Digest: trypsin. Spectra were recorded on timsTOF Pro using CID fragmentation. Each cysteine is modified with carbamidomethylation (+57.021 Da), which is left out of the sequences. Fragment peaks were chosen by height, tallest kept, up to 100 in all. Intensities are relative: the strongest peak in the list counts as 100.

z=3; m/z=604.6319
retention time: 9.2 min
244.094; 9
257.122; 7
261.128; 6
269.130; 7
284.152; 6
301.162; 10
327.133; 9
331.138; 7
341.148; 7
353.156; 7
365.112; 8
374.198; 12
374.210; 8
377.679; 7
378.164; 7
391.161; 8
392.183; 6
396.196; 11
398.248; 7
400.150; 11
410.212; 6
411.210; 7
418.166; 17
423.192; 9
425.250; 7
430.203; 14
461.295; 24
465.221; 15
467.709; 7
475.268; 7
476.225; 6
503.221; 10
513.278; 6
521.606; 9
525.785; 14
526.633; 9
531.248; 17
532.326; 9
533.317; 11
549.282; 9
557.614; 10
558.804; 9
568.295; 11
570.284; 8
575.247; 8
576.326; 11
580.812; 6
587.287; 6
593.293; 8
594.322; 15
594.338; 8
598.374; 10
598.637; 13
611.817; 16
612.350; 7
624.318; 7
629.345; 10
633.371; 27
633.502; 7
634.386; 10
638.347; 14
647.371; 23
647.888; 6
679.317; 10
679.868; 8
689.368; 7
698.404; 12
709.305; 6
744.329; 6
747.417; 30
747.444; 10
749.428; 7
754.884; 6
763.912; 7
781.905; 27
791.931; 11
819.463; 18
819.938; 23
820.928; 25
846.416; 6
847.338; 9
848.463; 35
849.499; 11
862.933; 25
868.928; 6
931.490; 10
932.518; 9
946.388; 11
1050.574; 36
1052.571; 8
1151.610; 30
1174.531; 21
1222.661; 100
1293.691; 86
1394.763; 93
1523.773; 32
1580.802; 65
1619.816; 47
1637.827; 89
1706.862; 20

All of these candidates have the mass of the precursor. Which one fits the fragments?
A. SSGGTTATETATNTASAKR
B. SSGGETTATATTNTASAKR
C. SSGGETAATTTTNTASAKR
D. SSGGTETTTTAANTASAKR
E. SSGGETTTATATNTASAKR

It is C, SSGGETAATTTTNTASAKR.

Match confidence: 0.99
Annotated peaks:
mz,ion
244.094,int. GGE
374.210,y7(2+)
400.150,b5-18
418.166,b5
461.295,y4
475.268,y9(2+)
525.785,y10(2+)
532.326,y5
598.637,precursor-18(3+)
611.817,y12(2+)
633.371,y6
638.347,y13-18(2+)
689.368,y14-17(2+)
744.329,b9-18
747.417,y7
781.905,y16-18(2+)
848.463,y8
862.933,y18(2+)
931.490,y9-18
1050.574,y10
1151.610,y11
1222.661,y12
1293.691,y13
1523.773,y15
1580.802,y16
1619.816,y17-18
1637.827,y17
1706.862,y18-18